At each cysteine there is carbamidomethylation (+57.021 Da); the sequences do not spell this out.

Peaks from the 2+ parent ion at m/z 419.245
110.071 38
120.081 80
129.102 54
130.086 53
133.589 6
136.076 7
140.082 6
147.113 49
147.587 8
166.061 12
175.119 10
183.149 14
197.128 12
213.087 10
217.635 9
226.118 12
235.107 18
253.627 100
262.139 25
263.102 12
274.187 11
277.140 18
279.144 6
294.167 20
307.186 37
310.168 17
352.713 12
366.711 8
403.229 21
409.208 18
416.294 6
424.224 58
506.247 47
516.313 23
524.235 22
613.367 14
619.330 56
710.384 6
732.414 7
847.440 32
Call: (+27.99)-HIIEGLK
Estimated confidence: more likely than not
Fragment ions: 129.102 -> y1-H2O, 130.086 -> y1-NH3, 147.113 -> y1, 110.071 -> H immonium, 166.061 -> b1, 279.144 -> b2

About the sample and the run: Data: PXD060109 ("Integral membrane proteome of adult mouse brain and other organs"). Species sampled: Mus musculus. Sample details: genotype: wild type; material: forebrain; extract: integral membrane fraction (carbonate-extracted); time: adult. The enzyme used for digestion was trypsin.